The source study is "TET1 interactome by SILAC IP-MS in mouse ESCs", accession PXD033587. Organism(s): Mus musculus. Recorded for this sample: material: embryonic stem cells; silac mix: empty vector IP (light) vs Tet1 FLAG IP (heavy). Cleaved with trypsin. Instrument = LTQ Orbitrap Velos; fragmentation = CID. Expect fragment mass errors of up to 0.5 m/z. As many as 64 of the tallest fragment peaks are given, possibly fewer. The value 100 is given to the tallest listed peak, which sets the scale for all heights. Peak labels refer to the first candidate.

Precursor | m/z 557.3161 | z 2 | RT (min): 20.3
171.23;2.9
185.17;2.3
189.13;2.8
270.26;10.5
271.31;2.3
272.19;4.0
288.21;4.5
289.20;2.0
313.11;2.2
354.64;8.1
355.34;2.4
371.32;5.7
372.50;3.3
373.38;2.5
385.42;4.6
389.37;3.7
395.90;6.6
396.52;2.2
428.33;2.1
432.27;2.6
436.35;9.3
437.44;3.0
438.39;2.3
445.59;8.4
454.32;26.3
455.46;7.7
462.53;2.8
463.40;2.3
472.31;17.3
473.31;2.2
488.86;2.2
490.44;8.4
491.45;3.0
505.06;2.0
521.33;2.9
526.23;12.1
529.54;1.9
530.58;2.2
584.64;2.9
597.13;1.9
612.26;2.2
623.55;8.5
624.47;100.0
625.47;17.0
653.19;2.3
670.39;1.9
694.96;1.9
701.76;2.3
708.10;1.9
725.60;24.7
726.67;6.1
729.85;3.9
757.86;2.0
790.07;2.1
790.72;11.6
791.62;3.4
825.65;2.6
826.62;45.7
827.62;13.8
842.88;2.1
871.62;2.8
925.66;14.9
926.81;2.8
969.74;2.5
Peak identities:
185.17  y(1)
272.19  y(2)
385.42  y(3)
624.47  y(6)
725.60  y(7)
826.62  y(8)
925.66  y(9)
288.21  b(3)
389.37  b(4)
490.44  b(5)
171.23  b(2)-H2O
270.26  b(3)-H2O
371.32  b(4)-H2O
472.31  b(5)-H2O
473.31  b(5)-H2O isotope
491.45  b(5) isotope
625.47  y(6) isotope
726.67  y(7) isotope
827.62  y(8) isotope
926.81  y(9) isotope
Candidates, best first:
1. TSVTTPAALSR(+10) (99%)
Modified residues: a heavy SILAC label on R11
Calculated mass: 1112.6065 Da
Precursor mass error: +10.0 ppm